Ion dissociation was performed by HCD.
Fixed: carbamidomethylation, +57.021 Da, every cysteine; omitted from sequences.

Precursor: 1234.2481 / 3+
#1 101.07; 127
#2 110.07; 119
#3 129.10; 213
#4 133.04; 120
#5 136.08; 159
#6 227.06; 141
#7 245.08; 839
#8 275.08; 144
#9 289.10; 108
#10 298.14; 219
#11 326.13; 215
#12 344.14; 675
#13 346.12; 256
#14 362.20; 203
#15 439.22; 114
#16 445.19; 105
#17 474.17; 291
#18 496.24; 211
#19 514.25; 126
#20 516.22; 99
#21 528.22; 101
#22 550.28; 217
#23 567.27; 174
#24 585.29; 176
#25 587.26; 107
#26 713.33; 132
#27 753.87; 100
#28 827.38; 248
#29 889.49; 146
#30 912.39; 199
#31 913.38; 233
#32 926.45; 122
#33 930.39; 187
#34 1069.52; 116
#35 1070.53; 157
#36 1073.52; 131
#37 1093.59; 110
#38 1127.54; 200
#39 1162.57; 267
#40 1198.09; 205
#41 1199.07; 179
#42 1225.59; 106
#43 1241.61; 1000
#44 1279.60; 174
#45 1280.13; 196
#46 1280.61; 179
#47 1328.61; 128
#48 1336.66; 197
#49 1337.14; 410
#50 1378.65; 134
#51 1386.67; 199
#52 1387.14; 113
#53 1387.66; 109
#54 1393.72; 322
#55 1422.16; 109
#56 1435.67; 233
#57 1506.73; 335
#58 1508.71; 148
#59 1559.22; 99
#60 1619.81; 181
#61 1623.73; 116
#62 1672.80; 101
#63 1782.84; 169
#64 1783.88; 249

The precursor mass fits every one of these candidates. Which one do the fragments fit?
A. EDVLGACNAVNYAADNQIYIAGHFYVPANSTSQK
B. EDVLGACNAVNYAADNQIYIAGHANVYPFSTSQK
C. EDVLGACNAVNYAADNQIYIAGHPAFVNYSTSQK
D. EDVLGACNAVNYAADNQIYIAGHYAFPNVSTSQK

(C)
Counting the matched b and y ions gives 18 for A, 18 for B, 21 for C and 18 for D.

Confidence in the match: confident, 99%
Assignments:
362.20: y3
550.28: y5
827.38: y7
926.45: y8
1073.52: y9
1241.61: y11
1378.65: y12
1435.67: y13
1506.73: y14
753.87: y14++
1619.81: y15
1069.52: y19++
1162.57: y21++
1198.09: y22++
1279.60: y23++
1336.66: y24++
245.08: b2
344.14: b3
514.25: b5
585.29: b6
930.39: b9
129.10: y1-H2O
1127.54: y10-NH3
227.06: b2-H2O
326.13: b3-H2O
439.22: b4-H2O
496.24: b5-H2O
567.27: b6-H2O
912.39: b9-H2O
913.38: b9-NH3
275.08: internal CN
289.10: internal GAC
346.12: internal ACN
445.19: internal CNAV
101.07: immonium Q
110.07: immonium H
133.04: immonium C(cam)
136.08: immonium Y